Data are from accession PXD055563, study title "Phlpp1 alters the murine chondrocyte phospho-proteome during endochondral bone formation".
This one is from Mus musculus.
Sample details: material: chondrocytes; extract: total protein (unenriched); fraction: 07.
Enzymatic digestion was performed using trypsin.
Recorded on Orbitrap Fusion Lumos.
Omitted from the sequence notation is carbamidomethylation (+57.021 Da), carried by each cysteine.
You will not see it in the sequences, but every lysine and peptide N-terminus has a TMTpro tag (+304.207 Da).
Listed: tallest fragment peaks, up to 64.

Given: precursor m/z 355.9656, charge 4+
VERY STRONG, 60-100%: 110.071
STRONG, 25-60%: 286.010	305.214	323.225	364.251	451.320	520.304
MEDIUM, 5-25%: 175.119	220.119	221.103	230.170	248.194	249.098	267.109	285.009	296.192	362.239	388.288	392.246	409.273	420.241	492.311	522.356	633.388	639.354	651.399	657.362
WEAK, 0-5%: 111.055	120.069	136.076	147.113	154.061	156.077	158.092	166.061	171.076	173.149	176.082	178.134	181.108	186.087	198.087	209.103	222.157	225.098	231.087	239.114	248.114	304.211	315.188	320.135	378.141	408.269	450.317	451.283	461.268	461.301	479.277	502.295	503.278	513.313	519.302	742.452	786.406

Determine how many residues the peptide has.
It contains 7 residues.

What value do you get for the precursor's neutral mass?
1419.833 Da, i.e. (m/z − 1.00728) × 4.

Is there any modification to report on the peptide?
Nope.

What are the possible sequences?
ISQHEAK
Estimated confidence: strong, 90%

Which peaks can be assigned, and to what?
immonium H = 110.07; intact tag = 305.21; y1 = 451.32; y2 = 522.36; b3 = 633.39; y3 = 651.40

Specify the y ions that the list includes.
y1, y2 and y3.